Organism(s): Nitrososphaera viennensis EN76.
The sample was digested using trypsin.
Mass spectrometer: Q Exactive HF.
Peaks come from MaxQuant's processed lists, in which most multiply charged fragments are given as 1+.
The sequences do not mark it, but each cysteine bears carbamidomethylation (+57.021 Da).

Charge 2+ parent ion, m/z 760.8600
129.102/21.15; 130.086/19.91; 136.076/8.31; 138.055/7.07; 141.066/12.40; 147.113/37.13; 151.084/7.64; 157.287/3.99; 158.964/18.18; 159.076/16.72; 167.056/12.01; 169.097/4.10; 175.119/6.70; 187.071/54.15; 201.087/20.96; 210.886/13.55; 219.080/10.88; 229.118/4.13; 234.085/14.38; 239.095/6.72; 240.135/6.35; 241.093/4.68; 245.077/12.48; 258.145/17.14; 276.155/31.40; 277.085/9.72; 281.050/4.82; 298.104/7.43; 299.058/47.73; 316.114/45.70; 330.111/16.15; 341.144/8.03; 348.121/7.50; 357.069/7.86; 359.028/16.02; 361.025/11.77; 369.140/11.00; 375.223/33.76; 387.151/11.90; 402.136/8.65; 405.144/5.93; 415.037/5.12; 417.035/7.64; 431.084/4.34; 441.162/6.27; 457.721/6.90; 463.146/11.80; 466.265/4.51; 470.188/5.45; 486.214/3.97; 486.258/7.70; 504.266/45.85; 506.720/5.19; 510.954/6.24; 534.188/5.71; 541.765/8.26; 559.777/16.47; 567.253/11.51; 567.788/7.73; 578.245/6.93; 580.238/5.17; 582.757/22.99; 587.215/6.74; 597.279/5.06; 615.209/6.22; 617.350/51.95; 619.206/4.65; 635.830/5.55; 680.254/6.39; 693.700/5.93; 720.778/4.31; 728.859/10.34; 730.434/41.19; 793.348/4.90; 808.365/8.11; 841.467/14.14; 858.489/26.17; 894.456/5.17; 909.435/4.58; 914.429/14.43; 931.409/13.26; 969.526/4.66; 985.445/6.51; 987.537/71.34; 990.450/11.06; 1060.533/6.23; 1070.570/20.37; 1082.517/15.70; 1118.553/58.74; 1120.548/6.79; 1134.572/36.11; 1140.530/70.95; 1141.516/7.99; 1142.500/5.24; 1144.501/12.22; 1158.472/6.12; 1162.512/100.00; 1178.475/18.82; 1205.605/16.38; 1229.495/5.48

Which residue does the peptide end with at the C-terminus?
Lysine, written K.

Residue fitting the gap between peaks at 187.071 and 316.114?
Delta = 129.043; match: glutamate (E) (residue mass 129.043).

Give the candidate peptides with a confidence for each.
* ADEAM(ox)EQILEVEK | almost certain

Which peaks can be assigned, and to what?
147.11 y1; 276.16 y2; 375.22 y3; 504.27 y4; 617.35 y5; 730.43 y6; 858.49 y7; 987.54 y8; 1134.57 y9; 567.79 y9^2; 1205.61 y10; 187.07 b2; 316.11 b3; 387.15 b4; 534.19 b5; 129.10 y1-H2O; 130.09 y1-NH3; 258.15 y2-H2O; 486.26 y4-H2O; 841.47 y7-NH3; 969.53 y8-H2O; 1070.57 y9-CH4SO; 298.10 b3-H2O; 369.14 b4-H2O; 470.19 b5-CH4SO; 159.08 a2; 728.86 prec-CH4SO^2; 330.11 EAM(ox)-H2O internal; 348.12 EAM(ox) internal; 405.14 M(ox)EQ internal; 463.15 DEAM(ox) internal